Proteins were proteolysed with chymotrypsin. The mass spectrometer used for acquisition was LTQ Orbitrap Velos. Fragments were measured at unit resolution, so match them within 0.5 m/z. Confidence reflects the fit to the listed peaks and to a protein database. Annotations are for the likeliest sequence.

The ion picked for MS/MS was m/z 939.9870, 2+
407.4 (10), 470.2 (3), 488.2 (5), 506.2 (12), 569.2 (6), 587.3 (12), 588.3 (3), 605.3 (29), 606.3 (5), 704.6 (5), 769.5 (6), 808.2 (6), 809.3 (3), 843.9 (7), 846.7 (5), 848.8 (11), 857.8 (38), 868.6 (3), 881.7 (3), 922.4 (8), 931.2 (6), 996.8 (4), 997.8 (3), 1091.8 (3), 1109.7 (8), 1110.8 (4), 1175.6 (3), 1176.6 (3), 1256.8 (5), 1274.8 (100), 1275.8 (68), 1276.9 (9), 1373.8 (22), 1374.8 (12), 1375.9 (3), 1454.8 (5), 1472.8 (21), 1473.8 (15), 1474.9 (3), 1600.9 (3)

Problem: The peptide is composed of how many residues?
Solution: Residue count: 18.

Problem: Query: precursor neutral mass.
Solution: In daltons, 1877.959, from (m/z − 1.00728) × 2.

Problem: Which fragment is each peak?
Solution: y3 = 407.4, b5-H2O = 488.2, b5 = 506.2, b6-H2O = 587.3, b6-H2O isotope = 588.3, b6 or y5 = 605.3, y6 = 704.6, b17²⁺ = 857.8, parent-H2O²⁺ = 931.2, b12 = 1175.6, y12 = 1274.8, y12 isotope = 1275.8, b14 or y13 = 1373.8, b15-H2O = 1454.8, b15 = 1472.8, b15 isotope = 1473.8, b16 = 1600.9

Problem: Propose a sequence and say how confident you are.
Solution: TSDSDVPSGVTEVVVKLF
Estimated probability: 0.99

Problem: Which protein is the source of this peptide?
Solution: Clusterin (CLU, P10909), residues 393 to 410.

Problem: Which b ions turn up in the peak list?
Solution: b5, b12, b15, b16 and b17.

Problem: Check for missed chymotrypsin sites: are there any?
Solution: Uncut after L17; total 1.

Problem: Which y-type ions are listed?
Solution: y3, y6 and y12.